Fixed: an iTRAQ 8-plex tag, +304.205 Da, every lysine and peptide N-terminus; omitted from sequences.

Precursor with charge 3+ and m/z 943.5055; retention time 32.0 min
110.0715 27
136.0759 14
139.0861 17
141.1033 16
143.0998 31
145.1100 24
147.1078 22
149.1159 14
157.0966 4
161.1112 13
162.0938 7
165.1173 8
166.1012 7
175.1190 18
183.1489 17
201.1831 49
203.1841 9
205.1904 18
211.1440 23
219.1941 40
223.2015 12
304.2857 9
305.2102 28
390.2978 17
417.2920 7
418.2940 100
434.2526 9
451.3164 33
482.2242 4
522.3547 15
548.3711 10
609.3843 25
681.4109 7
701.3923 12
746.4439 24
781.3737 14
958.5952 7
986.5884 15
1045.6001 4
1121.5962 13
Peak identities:
110.0715: immonium H
136.0759: immonium Y
305.2102: whole tag
390.2978: a1
418.2940: b1
451.3164: y1
482.2242: PPTGE internal
522.3547: y2
609.3843: y3
746.4439: y4
1045.6001: y7
Top hit: LPPTGEGLEFYQFDAIHSAK [90%]
Mods: only the fixed ones
Chemical formula: C117[13C]14H198N30[15N]2O37
Calculated mass: 2827.5006 Da
Share of listed intensity explained: 39%
Backbone bonds with an ion: 6 of 19
Order not shown by the fragments: P2-F13, D14-I16

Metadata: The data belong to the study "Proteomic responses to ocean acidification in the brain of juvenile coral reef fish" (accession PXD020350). The analysed material came from Acanthochromis polyacanthus. The sample: material: whole brain; time: juvenile, 5 weeks old; extract: protein, tryptic peptides, SCX fractionated; mixed channels: control and elevated CO2 (short-term, long-term, inter-generational) for sensitive and tolerant parental phenotypes. The proteins were cleaved with trypsin. Spectrometer: Q Exactive HF.